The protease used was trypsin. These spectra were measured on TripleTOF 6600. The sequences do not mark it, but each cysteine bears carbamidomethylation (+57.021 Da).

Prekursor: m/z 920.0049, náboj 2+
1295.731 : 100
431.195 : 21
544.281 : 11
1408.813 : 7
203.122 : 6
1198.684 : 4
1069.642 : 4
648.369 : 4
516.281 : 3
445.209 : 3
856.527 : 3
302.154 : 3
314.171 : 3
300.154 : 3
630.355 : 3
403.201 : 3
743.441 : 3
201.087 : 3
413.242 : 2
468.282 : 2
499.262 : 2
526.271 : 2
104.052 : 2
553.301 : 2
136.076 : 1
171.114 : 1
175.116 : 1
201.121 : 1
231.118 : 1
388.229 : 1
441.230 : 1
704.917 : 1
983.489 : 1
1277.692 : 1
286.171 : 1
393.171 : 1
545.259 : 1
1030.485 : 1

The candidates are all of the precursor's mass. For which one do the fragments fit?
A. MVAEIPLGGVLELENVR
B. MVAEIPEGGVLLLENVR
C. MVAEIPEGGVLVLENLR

Result: B, MVAEIPEGGVLLLENVR. Ion matches (b and y): 12 for A, 16 for B and 14 for C.

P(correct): 99%
Ions assigned: 1295.73 = y12; 431.20 = b4; 544.28 = b5; 1408.81 = y13; 203.12 = a2; 1198.68 = y11; 1069.64 = y10; 648.37 = y12 2+; 856.53 = y7; 302.15 = b3; 314.17 = internal-AEI; 300.15 = internal-VAE; 630.36 = y5; 403.20 = a4; 743.44 = y6; 201.09 = internal-AE; 413.24 = internal-VAEI; 499.26 = y4-H2O; 526.27 = b5-H2O; 104.05 = immonium M; 553.30 = internal-PEGGVL; 171.11 = internal-VA; 175.12 = y1; 231.12 = b2; 388.23 = y3; 704.92 = y13 2+; 983.49 = b10